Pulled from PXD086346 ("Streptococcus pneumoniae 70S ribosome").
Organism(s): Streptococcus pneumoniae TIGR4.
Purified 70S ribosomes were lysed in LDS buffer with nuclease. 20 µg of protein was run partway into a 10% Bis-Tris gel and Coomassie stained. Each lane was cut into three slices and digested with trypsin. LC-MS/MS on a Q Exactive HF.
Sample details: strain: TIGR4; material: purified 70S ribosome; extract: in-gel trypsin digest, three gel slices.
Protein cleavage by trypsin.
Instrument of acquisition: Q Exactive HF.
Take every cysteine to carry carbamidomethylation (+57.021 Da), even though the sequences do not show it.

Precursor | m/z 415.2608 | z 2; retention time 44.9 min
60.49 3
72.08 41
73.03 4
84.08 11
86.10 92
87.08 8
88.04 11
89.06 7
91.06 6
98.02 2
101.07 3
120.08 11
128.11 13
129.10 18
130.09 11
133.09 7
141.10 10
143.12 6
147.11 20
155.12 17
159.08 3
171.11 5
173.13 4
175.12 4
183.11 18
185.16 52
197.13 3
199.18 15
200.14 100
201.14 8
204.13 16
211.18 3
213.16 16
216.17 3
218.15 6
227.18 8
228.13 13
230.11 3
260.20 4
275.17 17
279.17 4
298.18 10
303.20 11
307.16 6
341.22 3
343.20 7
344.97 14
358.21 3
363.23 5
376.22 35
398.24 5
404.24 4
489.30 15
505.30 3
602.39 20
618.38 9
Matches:
#1 NILITGAK 99%
Monoisotopic mass: 828.5069 Da
Bonds covered: 6 of 7
From protein: Capsular polysaccharide biosynthesis protein Cps4K (cps4K, A0A0H2UNG2)
Location: 4-11
Measured neutral mass: 828.507 Da
Residues whose order the peaks leave open: N1-I2
What each peak is:
60.49 3 none
72.08 41 none
73.03 4 none
84.08 11 Imm-K-NH3
86.10 92 Imm-L/I
87.08 8 none
88.04 11 none
89.06 7 none
91.06 6 none
98.02 2 none
101.07 3 none
120.08 11 none
128.11 13 none
129.10 18 y1-H2O
130.09 11 y1-NH3
133.09 7 none
141.10 10 none
143.12 6 none
147.11 20 y1
155.12 17 none
159.08 3 TG internal
171.11 5 none
173.13 4 none
175.12 4 none
183.11 18 none
185.16 52 none
197.13 3 none
199.18 15 IL-CO internal
200.14 100 a2
201.14 8 none
204.13 16 none
211.18 3 none
213.16 16 none
216.17 3 none
218.15 6 y2
227.18 8 IL internal
228.13 13 b2
230.11 3 TGA internal
260.20 4 none
275.17 17 y3
279.17 4 none
298.18 10 none
303.20 11 none
307.16 6 none
341.22 3 b3
343.20 7 ITGA internal
344.97 14 none
358.21 3 y4-H2O
363.23 5 none
376.22 35 y4
398.24 5 none
404.24 4 none
489.30 15 y5
505.30 3 none
602.39 20 y6
618.38 9 none